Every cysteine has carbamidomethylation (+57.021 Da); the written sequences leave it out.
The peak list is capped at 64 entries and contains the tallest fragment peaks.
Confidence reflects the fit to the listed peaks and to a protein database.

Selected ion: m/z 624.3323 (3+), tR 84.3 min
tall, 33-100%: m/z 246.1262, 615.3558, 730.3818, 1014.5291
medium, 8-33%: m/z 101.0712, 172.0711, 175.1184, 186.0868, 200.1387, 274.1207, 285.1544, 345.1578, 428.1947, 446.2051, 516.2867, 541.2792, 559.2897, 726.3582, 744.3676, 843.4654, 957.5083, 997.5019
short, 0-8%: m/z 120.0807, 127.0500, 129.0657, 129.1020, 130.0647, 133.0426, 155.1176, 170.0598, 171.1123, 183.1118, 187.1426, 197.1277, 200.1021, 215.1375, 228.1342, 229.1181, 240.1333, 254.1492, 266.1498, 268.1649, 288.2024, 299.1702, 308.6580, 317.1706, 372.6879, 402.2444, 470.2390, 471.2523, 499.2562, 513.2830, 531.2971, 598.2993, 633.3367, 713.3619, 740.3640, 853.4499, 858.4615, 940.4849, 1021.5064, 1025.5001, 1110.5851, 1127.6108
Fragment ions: 101.07 -> imm(Q); 133.04 -> a1+; 171.11 -> internal-IG; 172.07 -> internal-GN; 175.12 -> y1+; 186.09 -> internal-GQ; 187.14 -> internal-TI-CO; 197.13 -> internal-TI-H2O; 200.14 -> internal-NI-CO; 215.14 -> internal-TI; 228.13 -> internal-NI; 229.12 -> internal-ID; 246.13 -> a2+; 274.12 -> b2+; 285.15 -> internal-IGN; 288.20 -> y2+; 299.17 -> internal-IGQ; 345.16 -> b3+; 402.24 -> y3+; 428.19 -> b4-H2O+; 446.21 -> b4+; 499.26 -> y4-NH3+; 516.29 -> y4+; 531.30 -> a5+; 541.28 -> b5-H2O+; 559.29 -> b5+; 598.30 -> b6-H2O+; 615.36 -> y5+; 713.36 -> y6-NH3+; 726.36 -> b7-H2O+; 730.38 -> y6+; 744.37 -> b7+; 843.47 -> y7+; 940.48 -> y8-NH3+; 957.51 -> y8+; 997.50 -> y9-NH3+; 1014.53 -> y9+; 1110.59 -> y10-NH3+; 1127.61 -> y10+
Shortlist:
#1 CLATIGQIGNIDVNNLR - high, 99%
Formula: C78H135N25O26S
Calculated mass: 1869.9731 Da
Precursor error: +1.1 ppm
Intensity explained: 85%
Bond coverage: 14 of 16
Species: Marchantia polymorpha

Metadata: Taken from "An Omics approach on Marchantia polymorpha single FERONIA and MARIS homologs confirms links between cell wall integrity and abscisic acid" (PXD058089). Sample source (organism): Marchantia polymorpha. The sample: run type: fraction series; material: thallus with rhizoids; pooled conditions: Tak-1, Tak-2, Mpfer-1, Mpmri-1; extract: strong cation exchange fractionation; fraction: SCX fraction 7. Digestion of the proteins employed trypsin. Mass spectrometer: Q Exactive Plus. Fragmentation method: HCD.